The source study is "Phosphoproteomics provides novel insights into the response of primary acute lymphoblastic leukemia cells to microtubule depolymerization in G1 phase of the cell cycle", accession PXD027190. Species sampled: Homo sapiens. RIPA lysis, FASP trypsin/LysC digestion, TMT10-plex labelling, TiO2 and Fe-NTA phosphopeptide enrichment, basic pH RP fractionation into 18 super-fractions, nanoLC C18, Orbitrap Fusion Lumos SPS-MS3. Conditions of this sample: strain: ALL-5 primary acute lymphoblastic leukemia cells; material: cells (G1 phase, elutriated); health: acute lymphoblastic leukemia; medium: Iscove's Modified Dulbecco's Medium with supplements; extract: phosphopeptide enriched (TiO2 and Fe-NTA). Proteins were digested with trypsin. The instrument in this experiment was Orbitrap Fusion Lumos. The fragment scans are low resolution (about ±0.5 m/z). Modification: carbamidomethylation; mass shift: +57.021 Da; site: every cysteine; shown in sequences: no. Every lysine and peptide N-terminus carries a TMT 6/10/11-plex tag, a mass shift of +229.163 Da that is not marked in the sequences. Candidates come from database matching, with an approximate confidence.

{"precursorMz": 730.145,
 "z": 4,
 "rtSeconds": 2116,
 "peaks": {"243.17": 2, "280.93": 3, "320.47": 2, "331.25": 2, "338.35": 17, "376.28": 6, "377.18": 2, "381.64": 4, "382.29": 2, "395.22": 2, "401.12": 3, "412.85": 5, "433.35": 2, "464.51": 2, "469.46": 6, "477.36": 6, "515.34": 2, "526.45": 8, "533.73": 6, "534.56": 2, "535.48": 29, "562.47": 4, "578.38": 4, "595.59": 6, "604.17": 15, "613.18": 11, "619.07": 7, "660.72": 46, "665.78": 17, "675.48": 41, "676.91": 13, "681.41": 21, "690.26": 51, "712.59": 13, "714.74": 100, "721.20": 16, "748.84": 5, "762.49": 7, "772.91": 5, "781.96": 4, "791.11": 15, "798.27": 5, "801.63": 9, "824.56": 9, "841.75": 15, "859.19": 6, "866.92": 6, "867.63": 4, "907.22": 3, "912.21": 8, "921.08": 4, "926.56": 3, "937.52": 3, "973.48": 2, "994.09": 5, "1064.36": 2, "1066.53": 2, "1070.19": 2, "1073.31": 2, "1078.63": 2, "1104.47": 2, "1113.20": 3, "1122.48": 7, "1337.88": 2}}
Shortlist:
1. TPSPLVLEGTIEQSS[+79.9663]PPLSPTTK (high, 90%)
2. TPSPLVLEGTIEQS[+79.9663]SPPLSPTTK (very low, 5%)
Modifications: phosphorylation on S15 | Chemical formula: C121[13C]8H216N27[15N]2O44P | Calculated mass: 2916.5503 Da | Matched intensity: 37% | Backbone bonds with an ion: 13 of 22 | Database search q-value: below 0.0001 | Measured neutral mass: 2916.551 Da
Assigned peaks under the best match:
mz,ion
376.28,y1
477.36,y2
578.38,y3
675.48,y4
338.35,y4++
762.49,y5
535.48,y8++
619.07,y9++
791.11,y12++
926.56,y15++
331.25,b1
515.34,b3
824.56,b6
937.52,b7
1066.53,b8
1337.88,b11
841.75,b14++
1078.63,b18++
660.72,b11-H2O++
1113.20,b19-H2O++
613.18,b10++ or y10-H3PO4++